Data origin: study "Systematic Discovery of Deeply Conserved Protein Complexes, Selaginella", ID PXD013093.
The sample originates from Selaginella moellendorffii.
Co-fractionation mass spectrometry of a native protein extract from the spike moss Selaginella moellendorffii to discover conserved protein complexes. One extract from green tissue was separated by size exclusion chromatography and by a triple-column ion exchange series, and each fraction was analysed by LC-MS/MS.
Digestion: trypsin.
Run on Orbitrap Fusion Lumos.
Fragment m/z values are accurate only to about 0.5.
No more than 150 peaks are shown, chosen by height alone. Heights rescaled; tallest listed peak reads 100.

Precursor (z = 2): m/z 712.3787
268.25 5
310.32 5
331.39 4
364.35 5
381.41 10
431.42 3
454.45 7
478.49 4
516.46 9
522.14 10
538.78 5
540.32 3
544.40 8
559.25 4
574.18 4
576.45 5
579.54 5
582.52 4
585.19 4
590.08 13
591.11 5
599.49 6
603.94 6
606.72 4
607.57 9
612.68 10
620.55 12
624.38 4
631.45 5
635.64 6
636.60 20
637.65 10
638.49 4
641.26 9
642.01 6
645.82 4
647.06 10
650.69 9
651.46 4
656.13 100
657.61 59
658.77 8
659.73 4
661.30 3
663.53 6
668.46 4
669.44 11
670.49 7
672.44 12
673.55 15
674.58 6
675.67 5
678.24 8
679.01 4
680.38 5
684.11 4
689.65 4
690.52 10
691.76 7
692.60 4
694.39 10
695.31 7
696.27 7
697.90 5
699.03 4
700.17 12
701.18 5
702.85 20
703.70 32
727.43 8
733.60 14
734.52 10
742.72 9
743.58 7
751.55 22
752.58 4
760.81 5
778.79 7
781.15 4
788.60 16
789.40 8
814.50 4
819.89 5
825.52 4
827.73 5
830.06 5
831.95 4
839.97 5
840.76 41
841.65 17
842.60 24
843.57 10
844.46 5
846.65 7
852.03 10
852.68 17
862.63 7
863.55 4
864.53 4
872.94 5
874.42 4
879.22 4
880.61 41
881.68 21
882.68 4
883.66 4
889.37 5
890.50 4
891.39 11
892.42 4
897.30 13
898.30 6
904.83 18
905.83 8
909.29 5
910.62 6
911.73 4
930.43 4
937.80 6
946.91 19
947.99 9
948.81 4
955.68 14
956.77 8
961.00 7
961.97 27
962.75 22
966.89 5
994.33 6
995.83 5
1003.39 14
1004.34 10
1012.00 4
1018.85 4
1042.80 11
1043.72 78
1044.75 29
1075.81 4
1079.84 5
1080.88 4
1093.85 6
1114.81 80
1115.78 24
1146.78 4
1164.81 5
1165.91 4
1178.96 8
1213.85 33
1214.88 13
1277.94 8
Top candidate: LPVAYEDGFTALK
Assignment confidence: very high, 99%
Modified residues: none
Precursor error: +2.4 ppm
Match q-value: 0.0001
Neutral mass: 1422.743 Da
Order not fixed by the main ion series: F9-T10, L12-K13
Peak labels:
331.39,y3
381.41,b4
516.46,a5
544.40,b5
579.54,y5
607.57,y11(2+)
636.60,y6
637.65,y6+i
656.13,y12(2+)
673.55,b6
674.58,b6+i
703.70,parent-H2O(2+)
733.60,y7-H2O
751.55,y7
752.58,y7+i
788.60,b7
862.63,y8-H2O
880.61,y8
881.68,y8+i
1043.72,y9
1044.75,y9+i
1114.81,y10
1115.78,y10+i
1146.78,b11-H2O
1164.81,b11
1165.91,b11+i
1213.85,y11
1214.88,y11+i